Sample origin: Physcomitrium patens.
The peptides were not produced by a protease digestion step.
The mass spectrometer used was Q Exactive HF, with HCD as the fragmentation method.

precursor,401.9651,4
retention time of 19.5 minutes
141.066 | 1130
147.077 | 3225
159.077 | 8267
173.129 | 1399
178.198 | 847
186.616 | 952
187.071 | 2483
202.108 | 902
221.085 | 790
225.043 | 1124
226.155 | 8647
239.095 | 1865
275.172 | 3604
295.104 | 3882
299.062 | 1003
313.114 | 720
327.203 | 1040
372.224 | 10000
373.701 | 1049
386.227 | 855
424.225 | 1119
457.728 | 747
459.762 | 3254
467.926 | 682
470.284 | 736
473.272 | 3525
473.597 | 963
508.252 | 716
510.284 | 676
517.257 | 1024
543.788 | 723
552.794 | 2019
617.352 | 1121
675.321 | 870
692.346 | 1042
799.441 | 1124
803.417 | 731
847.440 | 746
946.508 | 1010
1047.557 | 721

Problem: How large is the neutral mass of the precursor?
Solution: Take the m/z, subtract 1.00728, multiply what remains by 4, and you get 1603.831 Da.

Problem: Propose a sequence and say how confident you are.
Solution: DAFNRAKETVTPKQ - high, 99%

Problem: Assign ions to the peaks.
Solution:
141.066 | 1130 unassigned
147.077 | 3225 y1
159.077 | 8267 a2
173.129 | 1399 unassigned
178.198 | 847 unassigned
186.616 | 952 y3^2
187.071 | 2483 b2
202.108 | 902 unassigned
221.085 | 790 unassigned
225.043 | 1124 unassigned
226.155 | 8647 internal PK
239.095 | 1865 unassigned
275.172 | 3604 y2
295.104 | 3882 unassigned
299.062 | 1003 unassigned
313.114 | 720 unassigned
327.203 | 1040 internal TPK
372.224 | 10000 y3
373.701 | 1049 unassigned
386.227 | 855 unassigned
424.225 | 1119 unassigned
457.728 | 747 b8-H2O^2
459.762 | 3254 unassigned
467.926 | 682 unassigned
470.284 | 736 internal NRAK
473.272 | 3525 y4
473.597 | 963 y12^3
508.252 | 716 b9-H2O^2
510.284 | 676 unassigned
517.257 | 1024 b9^2
543.788 | 723 unassigned
552.794 | 2019 unassigned
617.352 | 1121 unassigned
675.321 | 870 b6
692.346 | 1042 unassigned
799.441 | 1124 unassigned
803.417 | 731 b7
847.440 | 746 unassigned
946.508 | 1010 unassigned
1047.557 | 721 unassigned

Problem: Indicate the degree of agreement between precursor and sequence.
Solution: theoretical_mz=401.9652; error=-0.3 ppm.